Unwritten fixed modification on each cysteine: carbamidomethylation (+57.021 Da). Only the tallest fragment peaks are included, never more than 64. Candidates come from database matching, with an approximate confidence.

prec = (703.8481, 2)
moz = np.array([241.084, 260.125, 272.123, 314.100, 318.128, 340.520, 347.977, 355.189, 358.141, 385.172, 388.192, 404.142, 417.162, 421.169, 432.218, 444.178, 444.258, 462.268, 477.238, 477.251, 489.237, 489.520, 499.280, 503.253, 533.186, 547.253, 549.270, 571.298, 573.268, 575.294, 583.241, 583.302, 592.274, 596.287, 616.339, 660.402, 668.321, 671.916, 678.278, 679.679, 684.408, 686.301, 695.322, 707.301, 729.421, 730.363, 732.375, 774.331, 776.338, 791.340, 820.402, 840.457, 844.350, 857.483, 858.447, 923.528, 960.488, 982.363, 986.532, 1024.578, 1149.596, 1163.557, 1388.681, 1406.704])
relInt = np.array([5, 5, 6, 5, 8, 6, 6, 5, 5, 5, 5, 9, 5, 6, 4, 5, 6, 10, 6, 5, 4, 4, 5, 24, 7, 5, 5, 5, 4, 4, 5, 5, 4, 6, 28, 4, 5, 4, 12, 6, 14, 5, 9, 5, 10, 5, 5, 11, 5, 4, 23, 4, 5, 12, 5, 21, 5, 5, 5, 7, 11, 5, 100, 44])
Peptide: TGTIDVLDDSQSR, probability 90%
Mods: none
Formula: C56H95N17O25
Monoisotopic mass: 1405.6685 Da
Mass error: +9.3 ppm
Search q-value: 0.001
Source protein: Glycolate oxidase, subunit GlcE (glcE, Q579R4)
Measured neutral mass: 1405.682 Da
Residues whose order the peaks leave open: T1-T3, I4-L7, S10-R13
Fragment matches: 477.238 -> y4+, 592.274 -> y5+, 707.301 -> y6+, 260.125 -> b3+, 695.322 -> p-NH3++

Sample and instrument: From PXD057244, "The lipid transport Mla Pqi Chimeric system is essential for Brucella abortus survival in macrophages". The sample is from Brucella abortus. Sample conditions: material: cell lysate; extract: Strep-tag affinity pull-down of MpcA (MagStrep XT beads). Enzymatic digestion was performed using trypsin. The instrument was timsTOF Pro.